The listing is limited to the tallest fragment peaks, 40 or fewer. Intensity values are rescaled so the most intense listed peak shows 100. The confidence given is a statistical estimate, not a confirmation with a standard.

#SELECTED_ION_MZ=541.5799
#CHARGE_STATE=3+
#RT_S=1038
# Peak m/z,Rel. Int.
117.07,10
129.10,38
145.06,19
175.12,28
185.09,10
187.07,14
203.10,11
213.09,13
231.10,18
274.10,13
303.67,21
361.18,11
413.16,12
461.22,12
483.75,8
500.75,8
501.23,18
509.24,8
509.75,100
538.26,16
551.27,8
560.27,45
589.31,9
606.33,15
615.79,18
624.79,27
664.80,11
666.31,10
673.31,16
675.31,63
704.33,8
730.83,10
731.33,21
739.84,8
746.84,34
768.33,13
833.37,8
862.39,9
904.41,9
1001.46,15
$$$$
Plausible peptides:
- SGETETPAEDTSSRR | confident, 99%
Molecular formula: C62H103N21O30
Monoisotopic mass: 1621.7180 Da
Precursor mass error: -0.1 ppm
Backbone bonds with an ion: 9 of 14
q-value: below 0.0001
Taxon: Mytilus edulis
Residues the ladder does not order: S1-G2, A8-E9, T11-R14
Fragment assignments:
m/z 117.07: a2
m/z 145.06: b2
m/z 175.12: y1
m/z 187.07: int(GE)
m/z 203.10: int(ET-CO)
m/z 213.09: int(ET-H2O)
m/z 231.10: int(ET)
m/z 274.10: b3
m/z 303.67: y5++
m/z 361.18: y6++
m/z 413.16: int(PAED)
m/z 461.22: y8++
m/z 500.75: y9-H2O++
m/z 501.23: y9-NH3++
m/z 509.75: y9++
m/z 551.27: y10-H2O++
m/z 560.27: y10++
m/z 589.31: y5-NH3
m/z 606.33: y5
m/z 615.79: y11-H2O++
m/z 624.79: y11++
m/z 666.31: y12-H2O++
m/z 675.31: y12++
m/z 704.33: y6-NH3
m/z 730.83: y13-H2O++
m/z 739.84: y13++
m/z 833.37: y7-NH3
m/z 904.41: y8-NH3
m/z 1001.46: y9-NH3

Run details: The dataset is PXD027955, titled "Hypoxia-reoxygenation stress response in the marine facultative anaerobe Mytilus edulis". Sample: Mytilus edulis. Experimental condition: material: digestive gland mitochondria; extract: phosphoprotein enrichment; treatment: hypoxia-reoxygenation (10 min anoxia, 15 min reoxygenation). Proteolysis was carried out with trypsin. Mass spectrometer used: Q Exactive.